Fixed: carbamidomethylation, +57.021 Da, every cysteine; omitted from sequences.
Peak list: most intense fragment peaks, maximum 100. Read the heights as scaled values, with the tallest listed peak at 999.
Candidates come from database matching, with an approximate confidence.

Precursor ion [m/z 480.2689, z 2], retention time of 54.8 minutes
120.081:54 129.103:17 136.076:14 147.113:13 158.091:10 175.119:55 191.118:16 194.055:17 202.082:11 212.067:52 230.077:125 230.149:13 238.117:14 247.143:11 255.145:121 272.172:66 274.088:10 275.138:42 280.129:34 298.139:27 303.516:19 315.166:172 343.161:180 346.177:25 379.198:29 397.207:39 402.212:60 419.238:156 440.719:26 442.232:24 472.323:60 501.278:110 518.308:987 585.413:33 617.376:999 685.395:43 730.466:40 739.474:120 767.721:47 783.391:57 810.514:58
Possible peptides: {"(+27.99)-SNLVVFPR": "probable, 90%"}
Modifications: formylation on the N-terminus | Molecular formula: C44H70N12O12 | Protein match: 60S ribosomal protein L13 (CHLRE_14g630100v5, A8IUV7) | Protein positions: 121-128 | Observed mass: 958.523 Da
Identified fragments: 175.119 y1; 272.172 y2; 419.238 y3; 518.308 y4; 617.376 y5; 730.466 y6; 230.077 b2; 343.161 b3; 442.232 b4; 158.091 y1-NH3; 255.145 y2-NH3; 402.212 y3-NH3; 501.278 y4-NH3; 212.067 b2-H2O; 202.082 a2; 315.166 a3; 247.143 int VF; 120.081 imm F

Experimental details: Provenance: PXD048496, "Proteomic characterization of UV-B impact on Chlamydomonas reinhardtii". The specimen is from Chlamydomonas reinhardtii. The digest was prepared with trypsin. Note that the instrument was Q Exactive HF.